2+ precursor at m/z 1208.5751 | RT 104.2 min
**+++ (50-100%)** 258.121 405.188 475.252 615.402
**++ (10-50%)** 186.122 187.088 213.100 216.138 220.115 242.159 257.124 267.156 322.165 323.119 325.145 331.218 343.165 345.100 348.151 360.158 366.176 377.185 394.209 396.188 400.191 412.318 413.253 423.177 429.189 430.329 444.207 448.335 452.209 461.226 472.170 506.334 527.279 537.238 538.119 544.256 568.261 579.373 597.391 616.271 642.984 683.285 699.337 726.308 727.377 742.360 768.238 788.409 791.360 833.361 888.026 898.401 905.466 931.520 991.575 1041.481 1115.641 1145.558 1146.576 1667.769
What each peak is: y5 (475.252), y8 +AEL (788.409), y11 +DEI (1145.558), b2 +WA (258.121), b3 +F (405.188), b5 +FM (683.285), y2-H2O (186.122), int. AFF (366.176)
ID: WAFFMASGPYLDEIAELVDGGK (strong, 90%)
Modified residues: none
Molecular formula: C113H162N24O33S
Calculated mass: 2415.1457 Da
Precursor error: -4.2 ppm
Share of listed intensity explained: 26%
Backbone bonds with an ion: 6 of 21
Protein match: Reticulon 4 interacting protein 1 (Rtn4ip1, A0ABK0LH61)
Position in protein: 340-361
Precursor neutral mass: 2415.136 Da
Order not fixed by the main ion series: W1-A2, F4-M5, A6-L11, D12-I14, A15-L17, V18-K22

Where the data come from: The sample material stems from Rattus norvegicus. The peptides come from proteins digested with trypsin. Instrument = impact II.